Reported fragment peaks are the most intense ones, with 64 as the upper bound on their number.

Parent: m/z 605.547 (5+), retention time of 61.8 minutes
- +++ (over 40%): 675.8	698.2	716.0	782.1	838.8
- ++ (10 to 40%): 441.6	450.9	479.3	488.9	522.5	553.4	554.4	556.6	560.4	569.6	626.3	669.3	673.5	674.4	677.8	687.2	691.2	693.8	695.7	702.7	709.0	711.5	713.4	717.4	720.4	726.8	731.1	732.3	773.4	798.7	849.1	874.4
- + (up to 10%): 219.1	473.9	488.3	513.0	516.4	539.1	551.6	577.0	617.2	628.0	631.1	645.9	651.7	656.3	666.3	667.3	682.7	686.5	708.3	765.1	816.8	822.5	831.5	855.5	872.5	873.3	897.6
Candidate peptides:
#1 LAKKLPKDKDIVITISGRGDKDVQSVAE	probable, 90%
Matched intensity: 17%
Backbone bonds with an ion: 8 of 27
Taxon: Schizosaccharomyces pombe
Observed mass: 3022.699 Da
Stretches of unproven order: L1-D10, I11-V12, S16-D20, K21-V23, Q24-V26, A27-E28
Labelled peaks: 675.8 = b12^2, 732.3 = b13^2, 674.4 = y13^2, 731.1 = y14^2, 569.6 = b10^2, 717.4 = b20^3, 831.5 = b23^3, 219.1 = y2

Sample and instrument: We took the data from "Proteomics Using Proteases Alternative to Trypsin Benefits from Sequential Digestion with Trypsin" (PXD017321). In terms of species, the sample is from Schizosaccharomyces pombe OY26. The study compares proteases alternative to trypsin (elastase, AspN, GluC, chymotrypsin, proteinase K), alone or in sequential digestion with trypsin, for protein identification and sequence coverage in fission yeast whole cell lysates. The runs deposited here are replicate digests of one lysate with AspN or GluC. Cells lysed in RIPA with protease inhibitors, short in-gel run on 4-12% Bis-Tris gel, reduction/alkylation, in-gel digestion (AspN or GluC, 16 h), C18 StageTip desalting; nanoLC C18 110 min gradient, Orbitrap Elite, top-20 CID in ion trap. The sample: strain: oy26; material: whole cell lysate; extract: in-gel digest with GluC. enzyme=Glu-C. Note that the data were acquired on LTQ Orbitrap Elite with CID fragmentation. Fragments were measured at unit resolution, so match them within 0.5 m/z.